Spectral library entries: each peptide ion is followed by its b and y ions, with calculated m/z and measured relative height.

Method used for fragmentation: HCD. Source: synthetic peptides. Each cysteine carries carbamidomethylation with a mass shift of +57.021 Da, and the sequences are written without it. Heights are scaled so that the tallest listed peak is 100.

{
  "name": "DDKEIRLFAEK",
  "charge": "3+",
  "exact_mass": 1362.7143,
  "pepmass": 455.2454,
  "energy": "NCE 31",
  "mzs": [147.113, 231.061, 276.155, 347.193, 379.196, 382.227, 438.769, 488.199, 503.290, 544.790, 567.338, 609.312, 624.851, 876.530, 1005.573, 1088.573],
  "intensities": [70, 11, 10, 9, 8, 14, 71, 12, 100, 21, 70, 20, 38, 14, 11, 11],
  "ann": ["y1+", "b2+", "y2+", "y3+", "b6++", "y6++", "y7++", "b4+", "y8++", "b9++", "y9++", "b10++", "y10++", "y7+", "y8+", "b9+"]
}

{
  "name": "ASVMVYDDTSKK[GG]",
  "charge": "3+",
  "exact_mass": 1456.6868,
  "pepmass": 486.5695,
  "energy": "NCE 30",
  "mzs": [131.081, 159.076, 258.145, 261.156, 289.169, 389.185, 389.251, 476.283, 485.727, 488.254, 535.262, 577.330, 600.782, 692.357, 807.384, 970.448, 1069.516, 1200.557],
  "intensities": [22, 25, 22, 21, 2, 14, 21, 30, 23, 5, 9, 31, 6, 51, 95, 100, 19, 2],
  "ann": ["y1++", "b2+", "b3+", "y1+", "y4++", "b4+", "y2+", "y3+", "y7++", "b5+", "y8++", "y4+", "y9++", "y5+", "y6+", "y7+", "y8+", "y9+"]
}

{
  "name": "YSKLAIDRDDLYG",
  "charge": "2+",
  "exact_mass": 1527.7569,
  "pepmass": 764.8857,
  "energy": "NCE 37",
  "mzs": [239.103, 251.103, 379.198, 474.269, 492.282, 563.319, 589.296, 639.838, 645.838, 683.354, 738.342, 853.369, 966.453, 1037.490, 1150.574, 1177.585, 1278.669, 1290.669, 1365.701],
  "intensities": [17, 10, 9, 23, 24, 7, 12, 3, 2, 2, 25, 19, 29, 100, 68, 22, 10, 7, 4],
  "ann": ["y2+", "b2+", "b3+", "b8++", "b4+", "b5+", "b10++", "y11++", "b11++", "y12++", "y6+", "y7+", "y8+", "y9+", "y10+", "b10+", "y11+", "b11+", "y12+"]
}

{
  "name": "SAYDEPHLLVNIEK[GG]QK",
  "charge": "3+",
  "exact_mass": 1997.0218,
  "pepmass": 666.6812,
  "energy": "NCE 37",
  "mzs": [147.113, 159.076, 275.171, 322.140, 437.167, 517.309, 646.352, 668.391, 716.917, 759.436, 838.952, 873.479, 913.405, 920.484, 972.547, 1026.489, 1085.631, 1125.557, 1198.715, 1239.600, 1335.774],
  "intensities": [26, 94, 30, 7, 8, 100, 73, 24, 17, 45, 8, 70, 13, 13, 58, 12, 60, 9, 39, 6, 12],
  "ann": ["y1+", "b2+", "y2+", "b3+", "b4+", "y3+", "y4+", "y10++", "y11++", "y5+", "y13++", "y6+", "b8+", "y14++", "y7+", "b9+", "y8+", "b10+", "y9+", "b11+", "y10+"]
}

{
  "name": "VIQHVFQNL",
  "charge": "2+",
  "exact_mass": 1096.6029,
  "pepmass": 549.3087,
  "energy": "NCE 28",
  "mzs": [132.102, 213.160, 246.145, 341.218, 362.711, 374.203, 379.203, 426.740, 478.277, 483.761, 521.272, 577.346, 620.340, 724.414, 757.399, 852.473, 885.458, 966.516, 998.542],
  "intensities": [25, 40, 54, 9, 5, 7, 5, 24, 54, 16, 4, 100, 1, 80, 5, 82, 12, 42, 6],
  "ann": ["y1+", "b2+", "y2+", "b3+", "b6++", "y3+", "y6++", "b7++", "b4+", "b8++", "y4+", "b5+", "y5+", "b6+", "y6+", "b7+", "y7+", "b8+", "y8+"]
}

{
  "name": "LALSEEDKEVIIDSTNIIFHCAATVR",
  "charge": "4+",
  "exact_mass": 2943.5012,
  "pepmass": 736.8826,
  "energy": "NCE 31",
  "mzs": [175.119, 185.128, 298.213, 407.703, 446.272, 481.237, 517.309, 537.779, 557.785, 594.321, 651.343, 677.340, 701.867, 745.383, 758.357, 802.896, 814.399, 859.438, 883.106, 915.980, 920.801, 944.480, 961.467, 965.514, 1015.494, 1030.036, 1074.551, 1114.563, 1187.635, 1227.647],
  "intensities": [23, 66, 9, 19, 7, 15, 6, 22, 7, 8, 9, 46, 20, 58, 6, 98, 63, 92, 36, 34, 20, 9, 100, 19, 61, 8, 61, 73, 8, 28],
  "ann": ["y1+", "b2+", "b3+", "y7++", "y4+", "y8++", "y5+", "y9++", "b10++", "y10++", "y11++", "y6+", "y12++", "y13++", "b7+", "y14++", "y7+", "y15++", "y23+++", "y16++", "y24+++", "y25+++", "y8+", "y17++", "b9+", "y18++", "y9+", "b10+", "y10+", "b11+"]
}

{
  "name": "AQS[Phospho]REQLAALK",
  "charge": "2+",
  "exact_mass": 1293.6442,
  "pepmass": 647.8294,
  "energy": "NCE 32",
  "mzs": [147.113, 260.197, 331.234, 390.655, 402.271, 447.197, 464.782, 482.716, 515.355, 518.235, 643.414, 893.388, 964.425, 1035.462, 1148.546],
  "intensities": [100, 52, 32, 7, 17, 12, 8, 16, 4, 5, 8, 7, 6, 26, 9],
  "ann": ["y1+", "y2+", "y3+", "b6++", "y4+", "b7++", "y8++", "b8++", "y5+", "b9++", "y6+", "b7+", "b8+", "b9+", "b10+"]
}

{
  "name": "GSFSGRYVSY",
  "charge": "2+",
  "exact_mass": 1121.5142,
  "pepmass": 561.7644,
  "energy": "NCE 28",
  "mzs": [145.061, 182.081, 269.113, 292.129, 368.182, 378.177, 379.161, 427.711, 471.227, 489.738, 592.284, 687.346, 744.367, 755.347, 831.400, 854.416, 941.448, 978.468],
  "intensities": [10, 76, 100, 3, 2, 1, 6, 2, 2, 14, 7, 3, 46, 13, 83, 64, 29, 18],
  "ann": ["b2+", "y1+", "y2+", "b3+", "y3+", "b7++", "b4+", "b8++", "b9++", "y8++", "b6+", "y5+", "y6+", "b7+", "y7+", "b8+", "b9+", "y8+"]
}

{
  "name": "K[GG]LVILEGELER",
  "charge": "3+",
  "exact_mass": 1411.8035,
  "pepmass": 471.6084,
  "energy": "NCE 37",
  "mzs": [175.119, 304.162, 356.229, 417.246, 455.298, 546.288, 568.382, 603.310, 681.466, 732.352, 845.436, 958.520],
  "intensities": [75, 25, 20, 53, 72, 12, 57, 100, 18, 64, 24, 6],
  "ann": ["y1+", "y2+", "b2+", "y3+", "b3+", "y4+", "b4+", "y5+", "b5+", "y6+", "y7+", "y8+"]
}

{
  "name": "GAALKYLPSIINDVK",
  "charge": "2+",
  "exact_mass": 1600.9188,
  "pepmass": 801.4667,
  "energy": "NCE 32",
  "mzs": [129.066, 147.113, 200.103, 246.181, 313.187, 361.208, 441.282, 475.251, 588.335, 604.345, 645.377, 678.880, 701.419, 701.919, 717.429, 737.437, 788.451, 885.504, 901.514, 998.588, 1014.598, 1127.682, 1161.651, 1289.746, 1356.752],
  "intensities": [5, 13, 58, 17, 24, 5, 7, 18, 14, 35, 11, 3, 4, 3, 37, 2, 5, 100, 5, 38, 12, 3, 59, 18, 6],
  "ann": ["b2+", "y1+", "b3+", "y2+", "b4+", "y3+", "b5+", "y4+", "y5+", "b6+", "y11++", "b13++", "y6+", "y12++", "b7+", "y13++", "y7+", "y8+", "b9+", "y9+", "b10+", "b11+", "y10+", "y11+", "b13+"]
}